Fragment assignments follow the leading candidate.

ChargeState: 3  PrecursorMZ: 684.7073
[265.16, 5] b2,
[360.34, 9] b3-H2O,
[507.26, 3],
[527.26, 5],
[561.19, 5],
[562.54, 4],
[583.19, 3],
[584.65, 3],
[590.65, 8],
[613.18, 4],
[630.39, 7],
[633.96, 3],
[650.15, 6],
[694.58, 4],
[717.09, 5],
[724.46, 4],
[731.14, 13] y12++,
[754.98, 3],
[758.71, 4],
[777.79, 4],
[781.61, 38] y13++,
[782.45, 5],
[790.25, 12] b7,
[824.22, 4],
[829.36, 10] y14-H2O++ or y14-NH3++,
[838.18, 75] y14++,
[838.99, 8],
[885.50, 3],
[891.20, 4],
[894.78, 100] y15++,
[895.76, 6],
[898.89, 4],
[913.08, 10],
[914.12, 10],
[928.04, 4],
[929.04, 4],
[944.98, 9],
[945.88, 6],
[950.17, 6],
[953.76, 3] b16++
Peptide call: YTIITTPPLKDFSLWEK
Match probability: 0.99
Next best: none found
Modified residues: none | Calculated monoisotopic mass: 2051.0979 Da | Error: +1.0 ppm | Explained intensity: 63% | Bond coverage: 6 of 16 | Source protein: Apolipoprotein B-100 (APOB, P04114) | Taxon: Homo sapiens | Observed mass: 2051.100 Da | Specificity: one end was not made by the enzyme | Stretches of unproven order: Y1-T2, T6-P7, P8-E16

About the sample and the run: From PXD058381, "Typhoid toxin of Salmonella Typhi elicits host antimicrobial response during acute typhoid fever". Sample origin: Homo sapiens. Plasma immunodepleted of 14 abundant proteins (MARS-14), acetone precipitated, S-Trap trypsin digestion; nanoLC (125 min gradient, C18) on Orbitrap Elite, label-free quantification with MaxQuant. The sample: material: blood plasma, immunodepleted of 14 abundant proteins. Digested with trypsin. Mass spectrometer LTQ Orbitrap Elite, fragmentation CID. The fragment scans are low resolution (about ±0.5 m/z).